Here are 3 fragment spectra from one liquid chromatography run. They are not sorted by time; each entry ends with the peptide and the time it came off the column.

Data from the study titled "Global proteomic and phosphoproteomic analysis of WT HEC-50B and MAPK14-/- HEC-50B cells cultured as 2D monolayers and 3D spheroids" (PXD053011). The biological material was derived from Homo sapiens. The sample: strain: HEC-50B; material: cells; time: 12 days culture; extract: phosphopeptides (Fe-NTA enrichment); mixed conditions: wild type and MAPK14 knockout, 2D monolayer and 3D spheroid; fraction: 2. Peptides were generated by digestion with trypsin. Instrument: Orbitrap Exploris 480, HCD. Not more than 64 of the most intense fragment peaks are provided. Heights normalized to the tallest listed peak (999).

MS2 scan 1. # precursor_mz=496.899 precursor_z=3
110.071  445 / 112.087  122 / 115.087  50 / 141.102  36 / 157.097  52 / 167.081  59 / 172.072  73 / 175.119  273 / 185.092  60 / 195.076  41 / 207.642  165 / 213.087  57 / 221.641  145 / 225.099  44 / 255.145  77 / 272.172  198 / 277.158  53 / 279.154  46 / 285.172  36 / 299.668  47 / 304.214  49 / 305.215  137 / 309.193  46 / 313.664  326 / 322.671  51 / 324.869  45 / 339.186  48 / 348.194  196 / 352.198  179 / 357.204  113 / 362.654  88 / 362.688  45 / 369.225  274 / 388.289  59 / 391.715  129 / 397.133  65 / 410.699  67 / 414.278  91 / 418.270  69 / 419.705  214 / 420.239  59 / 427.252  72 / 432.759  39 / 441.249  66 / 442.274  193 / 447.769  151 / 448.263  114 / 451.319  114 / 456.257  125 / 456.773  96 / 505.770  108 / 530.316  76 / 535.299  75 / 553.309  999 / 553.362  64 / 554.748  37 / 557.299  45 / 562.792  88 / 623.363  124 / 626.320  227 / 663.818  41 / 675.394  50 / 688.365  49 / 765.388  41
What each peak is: y1+ +R = 175.12, y2+ +P = 272.17, y3+ +P = 369.23, y4+ +S = 456.26, y5+ +P = 553.31, y5++ = 277.16, y7+ +PD = 765.39, b1+ +[+304.2071]-H = 442.27, b1++ = 221.64, b2+ +D = 557.30, b2++ = 279.15, b3++ +S[+79.9663] = 362.65, y2-NH3+ = 255.15, y3-NH3+ = 352.20, y5-H2O+ = 535.30, b3-H3PO4+ = 626.32, b3-H3PO4++ = 313.66, b5-H3PO4++ = 419.71, a1+ = 414.28, internal-PS-CO = 157.10, internal-PS-H2O = 167.08, internal-PS = 185.09, internal-PD = 213.09, Imm-H = 110.07, Imm-R-NH3 = 112.09, whole tag = 305.22
Peptide matches: {"[+304.2071]-HDS[+79.9663]PDPSPPR": "99%"}
Elution time: 23.8 minutes

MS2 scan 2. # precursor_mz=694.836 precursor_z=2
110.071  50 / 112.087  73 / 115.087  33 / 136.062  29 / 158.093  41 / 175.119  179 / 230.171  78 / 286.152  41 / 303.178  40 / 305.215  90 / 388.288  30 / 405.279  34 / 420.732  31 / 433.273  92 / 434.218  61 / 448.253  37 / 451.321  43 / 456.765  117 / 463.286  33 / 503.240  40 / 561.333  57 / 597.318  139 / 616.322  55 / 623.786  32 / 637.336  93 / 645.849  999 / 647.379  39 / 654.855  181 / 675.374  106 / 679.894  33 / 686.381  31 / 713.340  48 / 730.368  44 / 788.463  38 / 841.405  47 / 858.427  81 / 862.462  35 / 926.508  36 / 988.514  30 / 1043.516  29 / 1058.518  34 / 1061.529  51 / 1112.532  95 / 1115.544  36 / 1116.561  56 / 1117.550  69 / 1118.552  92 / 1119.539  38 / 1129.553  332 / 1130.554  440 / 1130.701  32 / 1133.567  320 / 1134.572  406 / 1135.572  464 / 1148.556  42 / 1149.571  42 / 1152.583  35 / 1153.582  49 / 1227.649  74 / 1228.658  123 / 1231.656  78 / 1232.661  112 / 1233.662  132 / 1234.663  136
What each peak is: y1+ +R = 175.12, y2+ +Q = 303.18, y3+ +M = 434.22, b1+ +[+304.2071]-Q = 433.27, b2+ +Q = 561.33, b3+ +N = 675.37, b4+ +I = 788.46, y1-NH3+ = 158.09, y2-NH3+ = 286.15, y4-H3PO4+ = 503.24, y5-H3PO4+ = 616.32, y6-H3PO4+ = 730.37, y7-H3PO4+ = 858.43, b6-H3PO4+ = 988.51, a1+ = 405.28, a3+ = 647.38, parent-H3PO4++ = 645.85, Imm-R-NH3 = 112.09, whole tag = 305.22
Peptide matches: {"[+304.2071]-QQNIS[+79.9663]MQR": "99%"}
Elution time: 30.6 minutes

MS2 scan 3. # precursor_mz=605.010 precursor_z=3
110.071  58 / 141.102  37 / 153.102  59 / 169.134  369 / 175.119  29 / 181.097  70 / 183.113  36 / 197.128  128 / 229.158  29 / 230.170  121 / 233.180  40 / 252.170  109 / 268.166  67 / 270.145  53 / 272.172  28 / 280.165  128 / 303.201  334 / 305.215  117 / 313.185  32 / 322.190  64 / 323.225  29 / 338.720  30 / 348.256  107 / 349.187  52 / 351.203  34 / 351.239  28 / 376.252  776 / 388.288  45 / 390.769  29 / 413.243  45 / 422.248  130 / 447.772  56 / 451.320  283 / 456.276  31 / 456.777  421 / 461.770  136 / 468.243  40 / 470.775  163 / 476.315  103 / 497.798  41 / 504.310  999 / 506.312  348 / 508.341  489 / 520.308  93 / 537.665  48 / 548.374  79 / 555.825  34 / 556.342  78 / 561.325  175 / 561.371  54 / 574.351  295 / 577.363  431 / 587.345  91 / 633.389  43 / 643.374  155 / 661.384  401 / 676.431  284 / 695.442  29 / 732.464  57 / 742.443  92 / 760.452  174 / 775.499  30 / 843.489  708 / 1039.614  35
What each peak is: y1+ +K[+304.2071] = 451.32, y2+ +G = 508.34, y3++ +P = 303.20, y4+ +A = 676.43, y4++ = 338.72, y5+ +V = 775.50, b1+ +[+304.2071]-A = 376.25, b3+ +PT = 574.35, b4+ +S = 661.38, b5+ +V = 760.45, b3-H2O+ = 556.34, b4-H2O+ = 643.37, b5-H2O+ = 742.44, b6-H3PO4+ = 843.49, b8-H3PO4+ = 1039.61, a1+ = 348.26, a4+ = 633.39, internal-PV-CO = 169.13, internal-PV = 197.13, internal-PVA = 268.17, whole tag = 305.22
Peptide matches: {"[+304.2071]-APTSVT[+79.9663]PVAPGK[+304.2071]": "99%"}
Elution time: 46.0 minutes